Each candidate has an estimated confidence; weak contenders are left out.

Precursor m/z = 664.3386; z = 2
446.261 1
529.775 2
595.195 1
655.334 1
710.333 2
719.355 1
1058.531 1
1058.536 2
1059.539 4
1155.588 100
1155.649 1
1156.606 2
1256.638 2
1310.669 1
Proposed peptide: ATPPELASDIADK (fairly high)
Modifications: none | Molecular formula: C57H94N14O22 | Monoisotopic mass: 1326.6667 Da | Intensity explained: 90% | Bonds covered: 5 of 12 | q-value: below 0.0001 | Protein's organism: Caulobacter vibrioides | Observed mass: 1326.663 Da | Termini: one end was not made by the enzyme
Fragment annotation:
446.261 1 y4
529.775 2 y10++
595.195 1 n/a
655.334 1 prec-H2O++
710.333 2 n/a
719.355 1 y7
1058.531 1 n/a
1058.536 2 y10
1059.539 4 n/a
1155.588 100 y11
1155.649 1 n/a
1156.606 2 n/a
1256.638 2 y12
1310.669 1 n/a

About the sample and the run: The sample derives from Caulobacter vibrioides NA1000. The sample: strain: NA1000; medium: PYE. Enzyme used for proteolysis: trypsin. Mass spectrometer used: timsTOF Pro.